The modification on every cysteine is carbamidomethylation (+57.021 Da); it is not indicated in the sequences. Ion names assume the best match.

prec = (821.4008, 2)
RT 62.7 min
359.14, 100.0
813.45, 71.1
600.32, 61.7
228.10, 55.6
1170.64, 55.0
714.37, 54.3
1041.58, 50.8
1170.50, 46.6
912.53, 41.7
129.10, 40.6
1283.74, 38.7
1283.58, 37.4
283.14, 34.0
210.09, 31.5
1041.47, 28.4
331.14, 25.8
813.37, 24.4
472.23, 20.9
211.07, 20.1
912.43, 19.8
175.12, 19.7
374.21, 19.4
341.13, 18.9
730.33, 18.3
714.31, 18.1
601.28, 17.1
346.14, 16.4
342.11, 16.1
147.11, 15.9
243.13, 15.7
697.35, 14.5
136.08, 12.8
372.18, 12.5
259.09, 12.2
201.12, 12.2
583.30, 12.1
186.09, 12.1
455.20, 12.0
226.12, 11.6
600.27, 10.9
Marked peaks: 175.12 y1 | 210.09 b2-H2O | 211.07 b2-NH3 | 228.10 b2 | 331.14 a3 | 341.13 b3-H2O | 342.11 b3-NH3 | 359.14 b3 | 372.18 internal LEE | 374.21 y3 | 455.20 b4-NH3
Peptide candidates: {"(+42.01)-QGMLEEVVNPEAQR": "90%"}
Modified residues: acetylation on the N-terminus
Molecular formula: C68H112N20O25S
Monoisotopic mass: 1640.7828 Da
Precursor mass error: +2.6 ppm
Share of listed intensity explained: 29%
Cleavages seen: 4 of 13
Source protein: Cholesterol side-chain cleavage enzyme, mitochondrial (CYP11A1, P05108)
Protein positions: 219-232
Neutral mass: 1640.787 Da

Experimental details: Derived from Homo sapiens. Proteolysis was carried out with trypsin. Precursor fragmentation: HCD.